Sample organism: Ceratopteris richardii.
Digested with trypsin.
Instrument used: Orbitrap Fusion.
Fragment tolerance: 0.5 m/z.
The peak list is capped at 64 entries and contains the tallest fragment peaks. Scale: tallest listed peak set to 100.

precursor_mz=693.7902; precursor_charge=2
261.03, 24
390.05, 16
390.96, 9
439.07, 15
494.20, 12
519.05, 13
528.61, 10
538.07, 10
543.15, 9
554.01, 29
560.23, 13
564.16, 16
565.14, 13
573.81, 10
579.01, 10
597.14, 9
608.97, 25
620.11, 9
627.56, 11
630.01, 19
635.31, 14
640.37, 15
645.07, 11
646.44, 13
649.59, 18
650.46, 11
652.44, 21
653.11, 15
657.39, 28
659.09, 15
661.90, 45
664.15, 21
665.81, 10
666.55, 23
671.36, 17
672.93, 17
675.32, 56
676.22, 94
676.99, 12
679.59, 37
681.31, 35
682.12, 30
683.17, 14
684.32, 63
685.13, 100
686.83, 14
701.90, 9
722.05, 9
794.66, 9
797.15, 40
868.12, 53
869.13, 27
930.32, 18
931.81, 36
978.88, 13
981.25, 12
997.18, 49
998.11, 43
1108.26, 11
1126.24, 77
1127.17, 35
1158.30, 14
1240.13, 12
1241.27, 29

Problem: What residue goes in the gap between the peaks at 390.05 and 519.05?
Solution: A gap of 129.00 fits glutamate (E), residue mass 129.04.

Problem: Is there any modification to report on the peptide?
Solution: Yes. On the peptide: oxidation on M1.

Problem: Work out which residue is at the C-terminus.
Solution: It is lysine (K).

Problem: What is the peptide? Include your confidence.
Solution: M(+15.99)LEEADQDYEK 0.99

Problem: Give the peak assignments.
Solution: 1126.24 [y9]; 684.32 [precursor-18^2]; 868.12 [y7]; 997.18 [y8]; 797.15 [y6]; 1127.17 [y9 13C]; 682.12 [y5]; 554.01 [y4]; 869.13 [y7 13C]; 261.03 [b2]; 664.15 [y5-18]; 390.05 [b3]; 439.07 [y3]; 683.17 [y5 13C]; 519.05 [b4]; 1108.26 [y9-18]; 620.11 [y10^2]

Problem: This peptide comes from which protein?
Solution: RuBisCO large subunit-binding protein subunit beta, chloroplastic (KP509_32G022500, A0A8T2QS04), residues 435 to 445.

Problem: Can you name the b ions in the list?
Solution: b2, b3 and b4.